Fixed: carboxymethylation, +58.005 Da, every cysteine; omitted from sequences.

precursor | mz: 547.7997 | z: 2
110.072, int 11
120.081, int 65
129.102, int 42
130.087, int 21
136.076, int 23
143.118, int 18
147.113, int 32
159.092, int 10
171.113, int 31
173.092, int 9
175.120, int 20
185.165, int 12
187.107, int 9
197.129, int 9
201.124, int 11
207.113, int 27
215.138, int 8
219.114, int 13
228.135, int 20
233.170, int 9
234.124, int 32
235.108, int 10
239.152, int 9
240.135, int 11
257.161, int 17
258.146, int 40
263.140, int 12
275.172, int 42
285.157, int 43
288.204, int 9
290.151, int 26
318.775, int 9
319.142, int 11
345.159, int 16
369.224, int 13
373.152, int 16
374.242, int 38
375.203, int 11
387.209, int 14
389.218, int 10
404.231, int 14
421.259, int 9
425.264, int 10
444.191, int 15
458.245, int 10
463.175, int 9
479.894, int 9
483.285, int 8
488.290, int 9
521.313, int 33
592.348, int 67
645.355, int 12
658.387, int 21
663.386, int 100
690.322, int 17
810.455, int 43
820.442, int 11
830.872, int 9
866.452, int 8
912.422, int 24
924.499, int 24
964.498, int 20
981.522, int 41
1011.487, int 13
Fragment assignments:
147.113 → y1
275.172 → y2
374.242 → y3
521.313 → y4
592.348 → y5
663.386 → y6
810.455 → y7
924.499 → y8
981.522 → y9
171.113 → b2
285.157 → b3
820.442 → b8
129.102 → y1-18
130.087 → y1-17
258.146 → y2-17
964.498 → y9-17
143.118 → a2
257.161 → a3
219.114 → FA internal
228.135 → VQ internal
290.151 → FAA internal
319.142 → GNF internal
375.203 → FVQ internal
389.218 → AAFV internal
120.081 → imm F
Suggested sequence: LGNFAAFVQK (prob. 0.99)
Precursor error: -6.6 ppm; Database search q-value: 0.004; Specificity: one end was not made by the enzyme

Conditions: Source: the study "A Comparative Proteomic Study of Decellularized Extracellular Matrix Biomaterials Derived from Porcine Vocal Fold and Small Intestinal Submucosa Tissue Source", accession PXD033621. Species of origin: Sus scrofa. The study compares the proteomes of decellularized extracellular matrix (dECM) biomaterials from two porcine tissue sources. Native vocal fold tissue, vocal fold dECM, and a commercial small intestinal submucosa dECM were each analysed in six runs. Sample conditions: material: vocal fold; treatment: decellularized. For digestion, trypsin was used. For these measurements the instrument was Orbitrap Fusion.